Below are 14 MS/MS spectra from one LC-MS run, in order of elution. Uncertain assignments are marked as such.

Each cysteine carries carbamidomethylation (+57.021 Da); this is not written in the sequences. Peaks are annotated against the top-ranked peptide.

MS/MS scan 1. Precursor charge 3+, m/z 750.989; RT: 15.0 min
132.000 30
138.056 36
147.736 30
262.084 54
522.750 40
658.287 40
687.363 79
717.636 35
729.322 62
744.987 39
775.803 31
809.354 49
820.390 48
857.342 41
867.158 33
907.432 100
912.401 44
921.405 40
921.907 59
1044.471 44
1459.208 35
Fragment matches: y7 at 820.390, y8 at 907.432, y9 at 1044.471, y9^2 at 522.750, y14^2 at 809.354, y16^2 at 921.405, b2 at 262.084, y16-H2O^2 at 912.401, precursor-CH4SO^3 at 729.322, precursor-NH3^3 at 744.987, y16^2 M+1 at 921.907
First choice: M[Oxidation]NFSHGSHEYHSETMANVR isolated at M+1
How sure: 90%
Modifications: oxidation on M1
Monoisotopic mass: 2248.9378 Da
Backbone bonds with an ion: 6 of 18
Precursor neutral mass: 2249.945 Da (M+1 peak)

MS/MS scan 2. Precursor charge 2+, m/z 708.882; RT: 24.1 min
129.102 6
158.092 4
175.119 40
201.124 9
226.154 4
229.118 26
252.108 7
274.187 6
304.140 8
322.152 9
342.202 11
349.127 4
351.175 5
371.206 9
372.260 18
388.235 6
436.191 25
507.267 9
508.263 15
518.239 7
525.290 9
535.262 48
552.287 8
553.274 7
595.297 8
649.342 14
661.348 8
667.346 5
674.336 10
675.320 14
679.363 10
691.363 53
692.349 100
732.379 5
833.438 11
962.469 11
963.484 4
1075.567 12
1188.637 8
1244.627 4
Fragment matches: no ion series assigned
First choice: no confident match
Precursor neutral mass: 1415.749 Da

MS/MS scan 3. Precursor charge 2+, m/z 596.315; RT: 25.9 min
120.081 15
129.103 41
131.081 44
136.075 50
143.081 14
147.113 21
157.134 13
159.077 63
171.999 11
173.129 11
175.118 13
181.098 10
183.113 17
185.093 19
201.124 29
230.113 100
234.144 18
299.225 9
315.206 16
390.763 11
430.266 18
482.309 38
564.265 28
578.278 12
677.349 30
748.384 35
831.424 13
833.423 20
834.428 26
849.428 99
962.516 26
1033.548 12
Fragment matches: y1 at 147.113, y2 at 234.144, y5 at 564.265, y6 at 677.349, y7 at 748.384, y8 at 849.428, y9 at 962.516, y10 at 1033.548, b2 at 159.077, b3 at 230.113, y1-H2O at 129.103, y8-H2O at 831.424, a2 at 131.081, internal AA at 143.081
First choice: SAAITALNSESK
How sure: 99%
Modifications: none
Monoisotopic mass: 1190.6143 Da
Backbone bonds with an ion: 8 of 11
Precursor neutral mass: 1190.615 Da

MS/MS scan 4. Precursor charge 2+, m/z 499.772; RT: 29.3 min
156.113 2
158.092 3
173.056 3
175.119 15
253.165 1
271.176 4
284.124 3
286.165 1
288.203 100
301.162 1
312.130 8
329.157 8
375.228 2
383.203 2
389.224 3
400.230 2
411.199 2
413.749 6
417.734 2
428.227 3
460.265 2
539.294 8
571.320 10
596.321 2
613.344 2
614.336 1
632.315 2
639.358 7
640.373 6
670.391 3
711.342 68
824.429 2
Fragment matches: y1 at 175.119, y2 at 288.203, y5 at 571.320, y5^2 at 286.165, y6 at 670.391, y7^2 at 413.749, b2 at 173.056, b3 at 329.157, b4 at 428.227, b6 at 596.321, b7 at 711.342, b8 at 824.429, y1-NH3 at 158.092, y2-NH3 at 271.176, b3-NH3 at 312.130, b4-NH3 at 411.199, a3 at 301.162, a4 at 400.230, internal PAD at 284.124
First choice: GDRVPADIR
How sure: 99%
Modifications: none
Monoisotopic mass: 997.5305 Da
Backbone bonds with an ion: 6 of 8
Precursor neutral mass: 997.529 Da

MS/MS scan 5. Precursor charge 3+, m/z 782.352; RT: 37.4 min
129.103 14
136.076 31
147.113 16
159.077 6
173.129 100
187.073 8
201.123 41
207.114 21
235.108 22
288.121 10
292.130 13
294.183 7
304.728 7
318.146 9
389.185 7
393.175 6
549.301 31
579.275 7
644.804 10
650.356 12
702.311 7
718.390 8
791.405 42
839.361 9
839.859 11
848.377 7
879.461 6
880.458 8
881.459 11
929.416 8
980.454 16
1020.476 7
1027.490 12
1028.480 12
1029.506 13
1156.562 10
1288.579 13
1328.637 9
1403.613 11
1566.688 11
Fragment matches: no ion series assigned
First choice: no peptide assigned
Precursor neutral mass: 2344.034 Da

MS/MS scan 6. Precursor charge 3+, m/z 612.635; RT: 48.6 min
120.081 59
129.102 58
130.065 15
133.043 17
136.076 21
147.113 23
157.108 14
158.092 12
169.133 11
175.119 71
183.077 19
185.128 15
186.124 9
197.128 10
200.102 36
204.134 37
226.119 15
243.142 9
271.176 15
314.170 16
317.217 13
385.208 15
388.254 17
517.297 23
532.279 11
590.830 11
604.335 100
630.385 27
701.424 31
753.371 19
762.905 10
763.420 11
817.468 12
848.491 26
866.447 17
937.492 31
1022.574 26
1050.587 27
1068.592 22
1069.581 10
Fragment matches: y1 at 147.113, y2 at 204.134, y3 at 317.217, y4 at 388.254, y6 at 630.385, y7 at 701.424, y8 at 848.491, b2 at 200.102, y1-H2O at 129.102, y2-H2O at 186.124, y13-NH3^2 at 753.371, b2-NH3 at 183.077, internal AVE[Methyl] at 314.170, internal AVE[Methyl]A at 385.208, Imm-F at 120.081, Imm-C(cam) at 133.043
First choice: AQNKEQCEFAVE[Methyl]AIGK
How sure: 45%
Precursor neutral mass: 1834.883 Da

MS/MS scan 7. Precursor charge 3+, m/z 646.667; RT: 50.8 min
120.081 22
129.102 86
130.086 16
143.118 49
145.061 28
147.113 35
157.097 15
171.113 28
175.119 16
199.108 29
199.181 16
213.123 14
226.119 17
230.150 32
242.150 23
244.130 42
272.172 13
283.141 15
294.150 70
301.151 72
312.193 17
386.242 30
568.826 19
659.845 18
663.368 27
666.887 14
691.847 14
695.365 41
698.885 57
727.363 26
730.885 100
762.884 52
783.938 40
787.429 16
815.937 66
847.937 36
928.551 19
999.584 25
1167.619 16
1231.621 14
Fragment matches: y1 at 147.113, y2 at 294.150, y11^2 at 691.847, y12^2 at 727.363, y13^2 at 762.884, y15^2 at 847.937, b2 at 145.061, b3 at 244.130, b4 at 301.151, y1-H2O at 129.102, y1-NH3 at 130.086, y2-CH4SO at 230.150, y11-CH4SO^2 at 659.845, y12-CH4SO^2 at 695.365, y13-CH4SO^2 at 730.885, y15-CH4SO^2 at 815.937, b3-H2O at 226.119, b4-H2O at 283.141, internal GIA at 242.150
First choice: SGVGIAAM[Dioxidation]SVMRPELIM[Oxidation]K
How sure: 20%
Runners-up: SGVGIAAMSVM[Dioxidation]RPELIM[Oxidation]K (prob. 15%)
Precursor neutral mass: 1936.979 Da

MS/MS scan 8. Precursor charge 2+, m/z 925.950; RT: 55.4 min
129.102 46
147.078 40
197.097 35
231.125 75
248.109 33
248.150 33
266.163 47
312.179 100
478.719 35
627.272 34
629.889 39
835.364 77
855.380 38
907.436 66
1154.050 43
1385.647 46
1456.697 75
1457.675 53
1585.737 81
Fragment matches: y11 at 1385.647, y12 at 1456.697, y13 at 1585.737, b2 at 266.163, b2-H2O at 248.150
First choice: KHEAIETDIFAYEER
How sure: 60%
Precursor neutral mass: 1849.885 Da

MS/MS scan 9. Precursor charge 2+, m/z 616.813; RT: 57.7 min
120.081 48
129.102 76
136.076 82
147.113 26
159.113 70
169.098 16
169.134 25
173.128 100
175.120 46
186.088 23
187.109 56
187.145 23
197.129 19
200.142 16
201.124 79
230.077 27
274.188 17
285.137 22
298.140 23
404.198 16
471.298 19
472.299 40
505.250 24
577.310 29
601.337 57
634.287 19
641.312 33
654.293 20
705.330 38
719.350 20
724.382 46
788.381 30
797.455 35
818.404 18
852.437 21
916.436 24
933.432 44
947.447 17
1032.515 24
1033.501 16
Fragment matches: y1 at 147.113, y3 at 404.198, y4 at 505.250, y5 at 634.287, y6 at 705.330, y8 at 933.432, y9 at 1032.515, b2 at 201.124, y1-H2O at 129.102, a2 at 173.128
First choice: SLVD[Methyl]VAETCPK
How sure: 60%
Runners-up: SLVDVAE[Methyl]TCPK (prob. 5%)
Precursor neutral mass: 1231.611 Da

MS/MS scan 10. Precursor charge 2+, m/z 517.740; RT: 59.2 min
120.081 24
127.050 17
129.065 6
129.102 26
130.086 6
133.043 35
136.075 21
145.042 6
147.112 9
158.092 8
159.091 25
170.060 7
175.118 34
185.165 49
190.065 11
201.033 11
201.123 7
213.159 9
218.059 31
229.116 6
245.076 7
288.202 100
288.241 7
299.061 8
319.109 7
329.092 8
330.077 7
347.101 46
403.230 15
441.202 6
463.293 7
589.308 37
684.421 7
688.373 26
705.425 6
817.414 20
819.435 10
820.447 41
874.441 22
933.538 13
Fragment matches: no ion series assigned
First choice: no reliable match
Precursor neutral mass: 1033.465 Da

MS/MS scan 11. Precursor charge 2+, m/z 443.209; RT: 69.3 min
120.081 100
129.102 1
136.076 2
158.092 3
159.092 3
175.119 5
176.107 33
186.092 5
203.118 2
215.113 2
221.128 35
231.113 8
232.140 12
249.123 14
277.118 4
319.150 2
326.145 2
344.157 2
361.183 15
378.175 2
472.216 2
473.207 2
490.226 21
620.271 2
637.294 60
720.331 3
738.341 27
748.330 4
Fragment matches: y1 at 175.119, y2 at 232.140, y3 at 361.183, y4 at 490.226, y5 at 637.294, y5^2 at 319.150, y6 at 738.341, b2 at 249.123, y1-NH3 at 158.092, y2-NH3 at 215.113, y3-NH3 at 344.157, y4-H2O at 472.216, y5-NH3 at 620.271, y6-H2O at 720.331, b2-H2O at 231.113, a2 at 221.128, internal FE at 277.118, Imm-F at 120.081
First choice: FTFEEGR
How sure: 99%
Modifications: none
Monoisotopic mass: 884.4028 Da
Backbone bonds with an ion: 6 of 6
Precursor neutral mass: 884.403 Da

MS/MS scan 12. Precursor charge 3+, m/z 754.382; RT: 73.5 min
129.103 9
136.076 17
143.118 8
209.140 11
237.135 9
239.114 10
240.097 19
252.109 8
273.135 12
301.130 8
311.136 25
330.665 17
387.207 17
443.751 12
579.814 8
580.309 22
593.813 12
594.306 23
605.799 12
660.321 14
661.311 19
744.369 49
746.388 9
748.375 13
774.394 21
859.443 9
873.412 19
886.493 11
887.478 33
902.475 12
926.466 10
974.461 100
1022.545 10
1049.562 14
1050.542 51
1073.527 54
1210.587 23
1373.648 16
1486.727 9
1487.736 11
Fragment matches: no ion series assigned
First choice: no confident match
Precursor neutral mass: 2260.124 Da

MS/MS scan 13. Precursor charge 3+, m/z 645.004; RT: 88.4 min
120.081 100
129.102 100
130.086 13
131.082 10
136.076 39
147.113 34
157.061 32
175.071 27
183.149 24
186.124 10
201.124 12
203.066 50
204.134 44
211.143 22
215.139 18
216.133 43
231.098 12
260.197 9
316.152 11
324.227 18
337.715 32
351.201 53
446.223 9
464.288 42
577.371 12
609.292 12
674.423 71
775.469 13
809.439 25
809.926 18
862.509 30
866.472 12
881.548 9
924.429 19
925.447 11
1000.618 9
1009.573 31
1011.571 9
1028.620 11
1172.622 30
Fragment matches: no ion series assigned
First choice: unknown
Precursor neutral mass: 1931.990 Da

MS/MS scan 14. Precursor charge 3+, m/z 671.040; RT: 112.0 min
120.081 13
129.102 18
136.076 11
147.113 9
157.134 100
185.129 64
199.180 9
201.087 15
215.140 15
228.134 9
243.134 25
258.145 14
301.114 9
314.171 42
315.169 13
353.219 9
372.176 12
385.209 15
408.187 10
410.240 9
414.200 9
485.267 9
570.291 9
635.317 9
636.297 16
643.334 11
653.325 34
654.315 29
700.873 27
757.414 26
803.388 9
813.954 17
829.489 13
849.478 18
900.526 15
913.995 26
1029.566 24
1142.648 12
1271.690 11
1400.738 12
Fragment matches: y1 at 147.113, y11 at 1400.738, y11^2 at 700.873, y12^2 at 757.414, y13^2 at 813.954, y15^2 at 913.995, b2 at 185.129, b4 at 385.209, y1-H2O at 129.102, a2 at 157.134, internal AEI at 314.171, internal ED[Methyl]L at 372.176
First choice: IAAEILNNED[Methyl]LRAQWLK
How sure: 15%
Runners-up: IAAEILNNE[Methyl]DLRAQWLK (prob. 10%); IAAEILNNEDLR[Methyl]AQWLK (prob. 10%)
Precursor neutral mass: 2010.098 Da

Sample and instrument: Digestion enzyme: trypsin. MS used: Q Exactive HF.